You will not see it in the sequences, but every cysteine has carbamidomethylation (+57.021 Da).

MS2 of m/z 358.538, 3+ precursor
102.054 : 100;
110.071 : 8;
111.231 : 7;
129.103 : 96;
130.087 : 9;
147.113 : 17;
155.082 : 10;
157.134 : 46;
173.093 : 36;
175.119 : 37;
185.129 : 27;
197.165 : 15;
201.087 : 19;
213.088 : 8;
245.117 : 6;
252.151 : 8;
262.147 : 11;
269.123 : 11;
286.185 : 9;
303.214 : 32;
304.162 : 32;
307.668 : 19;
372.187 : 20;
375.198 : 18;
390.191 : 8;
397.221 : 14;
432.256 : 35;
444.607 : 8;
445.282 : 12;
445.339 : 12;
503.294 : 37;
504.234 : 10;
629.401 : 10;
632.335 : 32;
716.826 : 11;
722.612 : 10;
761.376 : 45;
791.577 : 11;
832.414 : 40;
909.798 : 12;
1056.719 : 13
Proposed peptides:
#1 KLAEEAERK (confidence 99%)
Formula: C45H80N14O16 | Monoisotopic mass: 1072.5877 Da | Explained intensity: 54% | Protein: Tetratricopeptide repeat protein (HMPREF9195_01051, A0AA87NSB0) | Measured neutral mass: 1072.592 Da
Identified fragments: 102.054 is imm(E), 129.103 is y1-H2O, 130.087 is y1-NH3, 147.113 is y1, 252.151 is y4 2+, 286.185 is y2-NH3, 303.214 is y2, 307.668 is y5-H2O 2+, 372.187 is y6-H2O 2+, 432.256 is y3, 503.294 is y4, 632.335 is y5, 761.376 is y6, 832.414 is y7

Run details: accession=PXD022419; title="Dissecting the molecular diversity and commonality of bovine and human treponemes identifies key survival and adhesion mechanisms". Sample details: material: cell pellet. The proteins were cleaved with trypsin. MS/MS acquired on Q Exactive.